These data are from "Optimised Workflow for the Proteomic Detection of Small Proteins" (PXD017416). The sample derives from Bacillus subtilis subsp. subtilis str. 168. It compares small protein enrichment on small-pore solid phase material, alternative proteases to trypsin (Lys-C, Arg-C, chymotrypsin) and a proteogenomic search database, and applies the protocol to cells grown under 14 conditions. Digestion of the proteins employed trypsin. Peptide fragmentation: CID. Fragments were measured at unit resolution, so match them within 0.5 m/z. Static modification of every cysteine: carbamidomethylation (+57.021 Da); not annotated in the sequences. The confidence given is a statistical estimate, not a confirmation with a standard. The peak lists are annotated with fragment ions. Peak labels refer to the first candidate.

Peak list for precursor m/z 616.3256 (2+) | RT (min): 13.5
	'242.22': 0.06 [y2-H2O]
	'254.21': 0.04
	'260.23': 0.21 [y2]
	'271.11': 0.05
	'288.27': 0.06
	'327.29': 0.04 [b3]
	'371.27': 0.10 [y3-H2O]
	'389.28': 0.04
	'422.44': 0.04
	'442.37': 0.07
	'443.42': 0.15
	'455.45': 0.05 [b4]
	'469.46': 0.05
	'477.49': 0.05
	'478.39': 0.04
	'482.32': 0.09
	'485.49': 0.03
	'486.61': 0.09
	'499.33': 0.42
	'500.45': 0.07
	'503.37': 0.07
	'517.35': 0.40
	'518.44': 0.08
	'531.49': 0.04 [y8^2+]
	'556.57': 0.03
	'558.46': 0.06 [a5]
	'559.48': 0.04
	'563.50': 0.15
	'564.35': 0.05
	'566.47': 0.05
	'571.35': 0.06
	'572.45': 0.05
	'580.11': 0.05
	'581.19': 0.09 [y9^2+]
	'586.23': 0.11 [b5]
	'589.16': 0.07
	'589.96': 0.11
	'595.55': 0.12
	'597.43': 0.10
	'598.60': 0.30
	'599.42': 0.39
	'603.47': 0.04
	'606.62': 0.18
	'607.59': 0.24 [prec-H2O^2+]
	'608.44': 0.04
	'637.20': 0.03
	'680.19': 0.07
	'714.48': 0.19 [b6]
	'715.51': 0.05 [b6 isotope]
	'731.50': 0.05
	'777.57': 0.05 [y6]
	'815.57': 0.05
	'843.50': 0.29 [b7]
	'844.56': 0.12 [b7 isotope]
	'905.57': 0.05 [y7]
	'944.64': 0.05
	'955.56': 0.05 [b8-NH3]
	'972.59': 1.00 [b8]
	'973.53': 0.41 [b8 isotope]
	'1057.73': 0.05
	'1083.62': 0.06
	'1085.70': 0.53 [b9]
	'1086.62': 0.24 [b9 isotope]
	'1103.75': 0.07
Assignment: AVRQMQEELK
Confidence: 0.99
Modifications: none; Formula: C51H90N16O17S; Mass error: -2.0 ppm; Intensity explained: 49%; Bond coverage: 9 of 9